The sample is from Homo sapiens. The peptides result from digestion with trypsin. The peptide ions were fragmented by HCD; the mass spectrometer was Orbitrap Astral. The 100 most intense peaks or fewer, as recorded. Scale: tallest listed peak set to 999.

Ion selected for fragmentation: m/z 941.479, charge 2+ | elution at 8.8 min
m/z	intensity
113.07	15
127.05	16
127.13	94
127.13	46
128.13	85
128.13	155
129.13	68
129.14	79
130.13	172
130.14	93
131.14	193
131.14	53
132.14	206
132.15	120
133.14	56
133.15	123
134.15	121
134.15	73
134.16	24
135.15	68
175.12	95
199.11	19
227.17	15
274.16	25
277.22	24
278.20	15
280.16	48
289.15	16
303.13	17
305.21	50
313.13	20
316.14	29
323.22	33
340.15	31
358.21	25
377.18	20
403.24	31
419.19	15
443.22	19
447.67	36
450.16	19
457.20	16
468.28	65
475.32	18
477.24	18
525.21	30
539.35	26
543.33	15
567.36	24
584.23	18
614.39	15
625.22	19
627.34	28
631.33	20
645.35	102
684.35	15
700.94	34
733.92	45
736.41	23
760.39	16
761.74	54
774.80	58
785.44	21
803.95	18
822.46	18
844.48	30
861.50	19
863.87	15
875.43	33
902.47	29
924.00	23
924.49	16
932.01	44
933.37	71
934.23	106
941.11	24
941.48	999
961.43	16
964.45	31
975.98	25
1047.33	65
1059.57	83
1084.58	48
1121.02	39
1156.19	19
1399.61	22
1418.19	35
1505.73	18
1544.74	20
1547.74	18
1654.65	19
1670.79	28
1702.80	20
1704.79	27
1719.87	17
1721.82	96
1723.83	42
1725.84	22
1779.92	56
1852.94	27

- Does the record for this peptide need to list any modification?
  Yes. Mods: a TMTpro tag on the N-terminus.

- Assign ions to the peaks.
  - 175.12: y1
- 403.24: y3
- 645.35: y5
- 760.39: y6
- 468.28: b1
- 567.36: b2
- 627.34: y5-H2O
- 539.35: a2
- 941.48: p++
- 305.21: whole tag
- 127.13: tag reporter
- 127.13: tag reporter
- 128.13: tag reporter
- 128.13: tag reporter
- 129.13: tag reporter
- 129.14: tag reporter
- 130.13: tag reporter
- 130.14: tag reporter
- 131.14: tag reporter
- 131.14: tag reporter
- 132.14: tag reporter
- 132.15: tag reporter
- 133.14: tag reporter
- 133.15: tag reporter
- 134.15: tag reporter
- 134.15: tag reporter
- 134.16: tag reporter
- 135.15: tag reporter

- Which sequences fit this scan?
  (+304.21)-YVTYQYDLELDR - 99%

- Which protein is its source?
  Kelch repeat and BTB domain-containing protein 2 (KBTBD2, Q8IY47), residues 549 to 560.

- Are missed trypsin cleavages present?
  None present.